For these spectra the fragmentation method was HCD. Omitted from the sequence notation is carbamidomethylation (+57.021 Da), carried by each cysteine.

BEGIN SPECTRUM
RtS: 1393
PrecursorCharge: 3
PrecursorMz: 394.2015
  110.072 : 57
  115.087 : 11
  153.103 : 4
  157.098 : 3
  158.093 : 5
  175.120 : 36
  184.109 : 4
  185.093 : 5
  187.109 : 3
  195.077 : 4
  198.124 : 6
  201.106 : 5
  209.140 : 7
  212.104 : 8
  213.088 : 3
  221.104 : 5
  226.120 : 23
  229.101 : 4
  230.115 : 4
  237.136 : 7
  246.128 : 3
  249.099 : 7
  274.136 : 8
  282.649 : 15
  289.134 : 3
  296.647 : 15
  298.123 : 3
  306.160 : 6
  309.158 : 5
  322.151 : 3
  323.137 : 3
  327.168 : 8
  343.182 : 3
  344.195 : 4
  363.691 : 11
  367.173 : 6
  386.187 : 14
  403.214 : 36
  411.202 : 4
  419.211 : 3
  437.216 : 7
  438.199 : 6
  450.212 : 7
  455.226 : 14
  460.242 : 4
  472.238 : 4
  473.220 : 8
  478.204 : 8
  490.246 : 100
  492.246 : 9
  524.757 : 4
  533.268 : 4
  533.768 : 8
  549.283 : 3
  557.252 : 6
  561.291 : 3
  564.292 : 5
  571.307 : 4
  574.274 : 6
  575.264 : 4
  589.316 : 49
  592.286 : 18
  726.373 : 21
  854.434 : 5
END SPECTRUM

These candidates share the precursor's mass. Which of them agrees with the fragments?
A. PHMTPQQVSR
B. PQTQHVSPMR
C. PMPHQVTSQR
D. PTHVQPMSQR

Candidate B.

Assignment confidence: 0.99
Assignments:
- y1, 175.120
- y2, 306.160
- y3, 403.214
- y4, 490.246
- y5, 589.316
- y6, 726.373
- y6²⁺, 363.691
- y7, 854.434
- b2, 226.120
- b3, 327.168
- b4, 455.226
- b5, 592.286
- b5²⁺, 296.647
- y1-NH3, 158.093
- y2-NH3, 289.134
- y3-NH3, 386.187
- y4-H2O, 472.238
- y4-NH3, 473.220
- y5-H2O, 571.307
- y7-NH3²⁺, 419.211
- y9-H2O²⁺, 533.268
- b3-H2O, 309.158
- b4-H2O, 437.216
- b4-NH3, 438.199
- b5-H2O, 574.274
- b5-NH3, 575.264
- a2, 198.124
- a5, 564.292
- internal SP-CO, 157.098
- internal SP, 185.093
- internal VS, 187.109
- internal PM-CO, 201.106
- internal HV-CO, 209.140
- internal QT-H2O, 212.104
- internal PM, 229.101
- internal QT, 230.115
- internal HV, 237.136
- internal TQH, 367.173
- immonium H, 110.072